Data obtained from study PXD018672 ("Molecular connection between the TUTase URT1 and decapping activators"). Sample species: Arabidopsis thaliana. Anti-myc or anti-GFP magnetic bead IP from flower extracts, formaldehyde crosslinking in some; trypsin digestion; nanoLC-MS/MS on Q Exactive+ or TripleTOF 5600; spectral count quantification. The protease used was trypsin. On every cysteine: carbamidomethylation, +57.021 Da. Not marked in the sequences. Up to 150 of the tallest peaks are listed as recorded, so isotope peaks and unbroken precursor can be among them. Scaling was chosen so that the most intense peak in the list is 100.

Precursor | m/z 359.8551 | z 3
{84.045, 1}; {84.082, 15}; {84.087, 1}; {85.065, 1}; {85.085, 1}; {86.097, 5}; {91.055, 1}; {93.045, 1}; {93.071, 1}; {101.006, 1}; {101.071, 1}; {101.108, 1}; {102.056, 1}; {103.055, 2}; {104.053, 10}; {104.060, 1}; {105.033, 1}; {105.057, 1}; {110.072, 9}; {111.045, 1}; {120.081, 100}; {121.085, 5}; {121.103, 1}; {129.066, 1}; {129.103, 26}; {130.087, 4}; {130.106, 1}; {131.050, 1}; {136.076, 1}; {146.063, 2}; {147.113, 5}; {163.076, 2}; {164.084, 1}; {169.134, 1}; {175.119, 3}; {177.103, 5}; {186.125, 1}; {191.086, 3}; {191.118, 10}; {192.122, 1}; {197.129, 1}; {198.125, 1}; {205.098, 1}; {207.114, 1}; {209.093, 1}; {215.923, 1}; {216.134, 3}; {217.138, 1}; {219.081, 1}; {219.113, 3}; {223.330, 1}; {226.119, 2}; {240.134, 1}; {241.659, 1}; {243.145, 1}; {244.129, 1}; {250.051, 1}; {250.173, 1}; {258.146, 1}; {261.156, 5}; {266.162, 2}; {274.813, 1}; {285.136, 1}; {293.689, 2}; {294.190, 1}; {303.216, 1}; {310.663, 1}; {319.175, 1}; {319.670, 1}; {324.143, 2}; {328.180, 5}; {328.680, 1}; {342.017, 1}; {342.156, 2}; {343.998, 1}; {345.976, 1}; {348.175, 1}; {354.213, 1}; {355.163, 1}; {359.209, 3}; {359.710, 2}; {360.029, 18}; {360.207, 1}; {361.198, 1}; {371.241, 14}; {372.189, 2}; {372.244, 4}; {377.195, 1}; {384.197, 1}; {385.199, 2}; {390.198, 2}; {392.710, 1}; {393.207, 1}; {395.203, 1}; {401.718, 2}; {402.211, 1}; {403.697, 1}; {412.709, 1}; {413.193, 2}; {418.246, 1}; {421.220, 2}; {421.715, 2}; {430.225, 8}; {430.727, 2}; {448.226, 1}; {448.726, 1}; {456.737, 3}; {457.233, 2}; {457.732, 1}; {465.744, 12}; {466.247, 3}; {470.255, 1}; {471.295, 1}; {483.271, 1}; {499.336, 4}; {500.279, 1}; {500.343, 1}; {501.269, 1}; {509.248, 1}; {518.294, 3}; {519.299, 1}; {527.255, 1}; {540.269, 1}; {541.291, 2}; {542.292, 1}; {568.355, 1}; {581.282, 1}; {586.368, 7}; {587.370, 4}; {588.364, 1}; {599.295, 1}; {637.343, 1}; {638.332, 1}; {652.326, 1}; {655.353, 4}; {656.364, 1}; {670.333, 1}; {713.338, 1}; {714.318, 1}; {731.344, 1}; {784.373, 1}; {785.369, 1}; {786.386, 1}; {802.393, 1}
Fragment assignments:
| m/z | ion |
|---|---|
| 84.045 | immonium E-18 |
| 84.082 | immonium K-17 |
| 85.085 | immonium K-17+i |
| 101.071 | internal AG-28 |
| 101.108 | immonium K |
| 102.056 | immonium E |
| 110.072 | immonium H |
| 120.081 | immonium F |
| 121.085 | immonium F+i |
| 129.066 | internal AG |
| 129.103 | y1-18 |
| 130.087 | y1-17 |
| 130.106 | y1-18+i |
| 147.113 | y1 |
| 177.103 | internal GF-28 |
| 191.118 | a2 |
| 192.122 | a2+i |
| 205.098 | internal GF |
| 219.113 | b2 |
| 240.134 | internal KE-18 |
| 243.145 | y2-18 |
| 244.129 | y2-17 |
| 258.146 | internal KE |
| 261.156 | y2 |
| 266.162 | internal HK |
| 285.136 | internal FH |
| 319.175 | y5-18^2 |
| 319.670 | y5-17^2 |
| 328.180 | y5^2 |
| 328.680 | y5^2+i |
| 342.156 | internal GFH |
| 372.189 | y3-18 |
| 377.195 | internal HKE-18 |
| 390.198 | y3 |
| 392.710 | y6-18^2 |
| 395.203 | internal HKE |
| 401.718 | y6^2 |
| 413.193 | internal AGFH |
| 421.220 | y7-18^2 |
| 421.715 | y7-17^2 |
| 430.225 | y7^2 |
| 430.727 | y7^2+i |
| 456.737 | y8-18^2 |
| 457.233 | y8-17^2 |
| 457.732 | y8-17^2+i |
| 465.744 | y8^2 |
| 466.247 | y8^2+i |
| 470.255 | internal GFHK |
| 500.279 | y4-18 |
| 501.269 | y4-17 |
| 509.248 | internal HKEN |
| 518.294 | y4 |
| 519.299 | y4+i |
| 637.343 | y5-18 |
| 638.332 | y5-17 |
| 655.353 | y5 |
Top hit: FAGFHKENK (prob. 0.99)
Precursor mass error: +2.9 ppm
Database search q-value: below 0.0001